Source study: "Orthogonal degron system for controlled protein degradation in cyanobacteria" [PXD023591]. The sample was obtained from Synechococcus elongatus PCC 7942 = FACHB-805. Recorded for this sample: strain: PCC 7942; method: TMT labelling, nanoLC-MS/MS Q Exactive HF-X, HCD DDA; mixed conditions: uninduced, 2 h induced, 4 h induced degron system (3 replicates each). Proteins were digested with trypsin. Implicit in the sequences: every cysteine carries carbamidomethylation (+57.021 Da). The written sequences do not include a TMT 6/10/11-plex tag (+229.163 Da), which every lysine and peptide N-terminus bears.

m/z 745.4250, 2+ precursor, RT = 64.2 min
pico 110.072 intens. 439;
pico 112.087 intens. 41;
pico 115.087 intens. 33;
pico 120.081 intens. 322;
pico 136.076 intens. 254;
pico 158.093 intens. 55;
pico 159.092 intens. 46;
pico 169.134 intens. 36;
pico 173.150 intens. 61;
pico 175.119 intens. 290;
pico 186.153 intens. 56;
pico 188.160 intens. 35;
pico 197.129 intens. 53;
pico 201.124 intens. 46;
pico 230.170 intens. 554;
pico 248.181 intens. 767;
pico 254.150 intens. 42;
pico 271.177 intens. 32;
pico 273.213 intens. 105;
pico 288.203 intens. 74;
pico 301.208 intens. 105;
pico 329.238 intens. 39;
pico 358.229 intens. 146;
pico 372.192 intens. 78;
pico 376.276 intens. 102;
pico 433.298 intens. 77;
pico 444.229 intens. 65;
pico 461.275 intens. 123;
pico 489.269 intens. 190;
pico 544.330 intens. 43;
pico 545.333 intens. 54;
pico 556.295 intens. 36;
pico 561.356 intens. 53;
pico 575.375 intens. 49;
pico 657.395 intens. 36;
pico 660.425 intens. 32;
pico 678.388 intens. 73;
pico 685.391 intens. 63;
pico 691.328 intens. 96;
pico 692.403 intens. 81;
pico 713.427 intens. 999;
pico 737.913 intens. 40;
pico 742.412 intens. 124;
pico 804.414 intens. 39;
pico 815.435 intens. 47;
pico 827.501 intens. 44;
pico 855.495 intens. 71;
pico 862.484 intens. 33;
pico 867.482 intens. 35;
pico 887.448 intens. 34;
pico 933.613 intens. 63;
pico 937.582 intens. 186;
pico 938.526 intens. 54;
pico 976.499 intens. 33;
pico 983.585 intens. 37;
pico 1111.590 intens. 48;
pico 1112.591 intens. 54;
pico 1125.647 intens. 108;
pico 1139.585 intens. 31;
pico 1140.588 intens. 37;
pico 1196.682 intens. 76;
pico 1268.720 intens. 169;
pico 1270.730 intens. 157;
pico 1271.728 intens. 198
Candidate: AGMPVGLM[Oxidation]VTLR
Confidence: confident
Modifications: oxidation on M8
Explained intensity: 44%
Backbone bonds with an ion: 8 of 11
Taxon: Synechococcus elongatus
Residues whose order the peaks leave open: P4-V5, M8-T10
Peak annotations:
pico 110.072 intens. 439 = n/a;
pico 112.087 intens. 41 = imm. R-NH3;
pico 115.087 intens. 33 = n/a;
pico 120.081 intens. 322 = n/a;
pico 136.076 intens. 254 = n/a;
pico 158.093 intens. 55 = y1-NH3;
pico 159.092 intens. 46 = n/a;
pico 169.134 intens. 36 = n/a;
pico 173.150 intens. 61 = n/a;
pico 175.119 intens. 290 = y1;
pico 186.153 intens. 56 = n/a;
pico 188.160 intens. 35 = n/a;
pico 197.129 intens. 53 = n/a;
pico 201.124 intens. 46 = n/a;
pico 230.170 intens. 554 = whole tag;
pico 248.181 intens. 767 = n/a;
pico 254.150 intens. 42 = n/a;
pico 271.177 intens. 32 = y2-NH3;
pico 273.213 intens. 105 = a1;
pico 288.203 intens. 74 = y2;
pico 301.208 intens. 105 = b1;
pico 329.238 intens. 39 = n/a;
pico 358.229 intens. 146 = b2;
pico 372.192 intens. 78 = n/a;
pico 376.276 intens. 102 = n/a;
pico 433.298 intens. 77 = n/a;
pico 444.229 intens. 65 = n/a;
pico 461.275 intens. 123 = a3;
pico 489.269 intens. 190 = b3;
pico 544.330 intens. 43 = n/a;
pico 545.333 intens. 54 = n/a;
pico 556.295 intens. 36 = n/a;
pico 561.356 intens. 53 = n/a;
pico 575.375 intens. 49 = n/a;
pico 657.395 intens. 36 = a5;
pico 660.425 intens. 32 = n/a;
pico 678.388 intens. 73 = n/a;
pico 685.391 intens. 63 = b5;
pico 691.328 intens. 96 = n/a;
pico 692.403 intens. 81 = n/a;
pico 713.427 intens. 999 = p-CH4SO++;
pico 737.913 intens. 40 = n/a;
pico 742.412 intens. 124 = b6;
pico 804.414 intens. 39 = n/a;
pico 815.435 intens. 47 = n/a;
pico 827.501 intens. 44 = a7;
pico 855.495 intens. 71 = b7;
pico 862.484 intens. 33 = n/a;
pico 867.482 intens. 35 = n/a;
pico 887.448 intens. 34 = n/a;
pico 933.613 intens. 63 = n/a;
pico 937.582 intens. 186 = y9-CH4SO;
pico 938.526 intens. 54 = n/a;
pico 976.499 intens. 33 = n/a;
pico 983.585 intens. 37 = n/a;
pico 1111.590 intens. 48 = n/a;
pico 1112.591 intens. 54 = n/a;
pico 1125.647 intens. 108 = y11-CH4SO;
pico 1139.585 intens. 31 = n/a;
pico 1140.588 intens. 37 = n/a;
pico 1196.682 intens. 76 = n/a;
pico 1268.720 intens. 169 = n/a;
pico 1270.730 intens. 157 = n/a;
pico 1271.728 intens. 198 = n/a